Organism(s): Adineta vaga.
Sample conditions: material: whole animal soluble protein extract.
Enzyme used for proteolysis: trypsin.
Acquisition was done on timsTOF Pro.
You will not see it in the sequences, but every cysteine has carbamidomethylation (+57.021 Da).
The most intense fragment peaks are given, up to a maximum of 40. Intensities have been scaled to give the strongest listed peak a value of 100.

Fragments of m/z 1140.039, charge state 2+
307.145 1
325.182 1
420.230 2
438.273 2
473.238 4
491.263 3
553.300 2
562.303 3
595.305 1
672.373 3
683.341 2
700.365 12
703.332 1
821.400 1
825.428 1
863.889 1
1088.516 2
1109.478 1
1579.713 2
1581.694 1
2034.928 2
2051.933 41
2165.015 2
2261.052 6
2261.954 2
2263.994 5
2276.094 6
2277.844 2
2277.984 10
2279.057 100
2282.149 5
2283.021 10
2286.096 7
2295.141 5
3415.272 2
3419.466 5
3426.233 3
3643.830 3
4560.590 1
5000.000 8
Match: NLPIDFPSSQACQCVAALCK (99%)
Mods: only the fixed ones | Calculated monoisotopic mass: 2278.0544 Da | Matched intensity: 68%
Peak identities: 307.15 [y2 +CK], 420.23 [y3 +L], 491.26 [y4 +A], 562.30 [y5 +A], 821.40 [y7 +CV], 1109.48 [y9 +CQ], 1579.71 [y14], 863.89 [y15++ +F], 2051.93 [y18 +PID], 2165.02 [y19 +L], 325.18 [b3 +NLP], 438.27 [b4 +I], 553.30 [b5 +D], 700.37 [b6 +F], 2034.93 [y18-NH3], 683.34 [b6-NH3], 672.37 [a6], 2279.06 [parent], 473.24 [PIDF internal]